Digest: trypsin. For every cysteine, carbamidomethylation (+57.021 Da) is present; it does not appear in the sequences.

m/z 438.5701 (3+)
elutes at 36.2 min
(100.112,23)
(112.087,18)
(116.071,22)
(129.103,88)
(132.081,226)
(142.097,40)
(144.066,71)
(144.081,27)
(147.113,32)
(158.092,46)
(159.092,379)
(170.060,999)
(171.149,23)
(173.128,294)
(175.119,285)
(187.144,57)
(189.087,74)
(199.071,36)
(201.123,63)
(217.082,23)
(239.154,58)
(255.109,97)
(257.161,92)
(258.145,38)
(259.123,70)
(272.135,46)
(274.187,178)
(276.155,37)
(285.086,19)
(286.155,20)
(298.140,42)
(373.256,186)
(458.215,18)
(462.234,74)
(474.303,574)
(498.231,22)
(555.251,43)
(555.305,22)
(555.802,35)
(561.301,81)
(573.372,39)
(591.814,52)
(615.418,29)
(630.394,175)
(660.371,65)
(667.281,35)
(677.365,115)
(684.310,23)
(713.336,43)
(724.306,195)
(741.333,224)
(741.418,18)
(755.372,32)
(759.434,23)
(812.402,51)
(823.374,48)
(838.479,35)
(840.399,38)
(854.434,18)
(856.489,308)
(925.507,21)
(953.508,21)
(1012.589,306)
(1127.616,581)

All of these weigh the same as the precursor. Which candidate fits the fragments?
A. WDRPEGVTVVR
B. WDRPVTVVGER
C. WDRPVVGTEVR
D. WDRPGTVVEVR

Option A, WDRPEGVTVVR.

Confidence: almost certain
Identified fragments:
mz,ion
112.087,imm R-NH3
158.092,y1-NH3
159.092,imm W
173.128,int. VT-CO
175.119,y1
201.123,int. VT
257.161,y2-NH3
258.145,int. GVT
272.135,int. DR
274.187,y2
373.256,y3
458.215,b3
474.303,y4
498.231,int. DRPE
555.305,y10-H2O 2+
555.802,y10-NH3 2+
573.372,y5
630.394,y6
667.281,b5-NH3
684.310,b5
713.336,a6
724.306,b6-NH3
741.333,b6
741.418,y7-H2O
759.434,y7
812.402,a7
823.374,b7-NH3
838.479,y8-H2O
840.399,b7
856.489,y8
1012.589,y9
1127.616,y10